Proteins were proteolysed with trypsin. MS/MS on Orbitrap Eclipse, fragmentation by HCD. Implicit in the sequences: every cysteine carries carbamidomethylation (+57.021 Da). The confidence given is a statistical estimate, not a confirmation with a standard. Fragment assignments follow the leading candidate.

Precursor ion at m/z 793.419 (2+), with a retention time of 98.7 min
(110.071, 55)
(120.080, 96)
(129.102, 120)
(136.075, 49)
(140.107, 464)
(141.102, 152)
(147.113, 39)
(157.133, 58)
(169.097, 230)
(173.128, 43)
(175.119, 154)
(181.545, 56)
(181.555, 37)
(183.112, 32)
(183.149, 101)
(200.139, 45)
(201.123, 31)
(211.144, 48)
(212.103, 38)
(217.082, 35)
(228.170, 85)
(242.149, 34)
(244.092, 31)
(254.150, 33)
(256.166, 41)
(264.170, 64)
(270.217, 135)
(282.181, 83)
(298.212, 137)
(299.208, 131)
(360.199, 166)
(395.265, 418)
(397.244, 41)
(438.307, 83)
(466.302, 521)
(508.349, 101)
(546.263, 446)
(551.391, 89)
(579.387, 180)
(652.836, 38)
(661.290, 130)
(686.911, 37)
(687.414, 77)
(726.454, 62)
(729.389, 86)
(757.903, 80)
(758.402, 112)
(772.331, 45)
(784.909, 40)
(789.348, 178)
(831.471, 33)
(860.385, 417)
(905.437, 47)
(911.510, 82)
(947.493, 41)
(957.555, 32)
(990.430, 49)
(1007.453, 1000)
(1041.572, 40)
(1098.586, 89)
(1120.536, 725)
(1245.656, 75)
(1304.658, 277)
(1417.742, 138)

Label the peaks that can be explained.
175.119: y1
360.199: y3
546.263: y5
661.290: y6
789.348: y7
860.385: y8
1007.453: y9
1120.536: y10
1304.658: y11
652.836: y11^2
1417.742: y12
757.903: y13^2
169.097: b2
282.181: b3
466.302: b4
579.387: b5
726.454: b6
990.430: y9-17
264.170: b3-18
141.102: a2
438.307: a4
551.391: a5
784.909: prec-17^2
183.149: int PL-28
211.144: int PL
244.092: int QD
270.217: int LK(prop)-28
298.212: int LK(prop)
395.265: int PLK(prop)
508.349: int PLK(prop)I
120.080: Imm-F
758.402: y13^2 isotope

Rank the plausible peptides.
APLK(prop)IFAQDGEGQR
Assignment confidence: 90%

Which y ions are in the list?
y1, y3, y5, y6, y7, y8, y9, y10, y11, y12 and y13.

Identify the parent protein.
Filamin-B (FLNB, O75369, Homo sapiens), residues 678 to 691.

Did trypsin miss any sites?
None were missed.

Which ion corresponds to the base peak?
mz=1007.453; ion=y9; description=the last 9 residues (FAQDGEGQR), charge 1+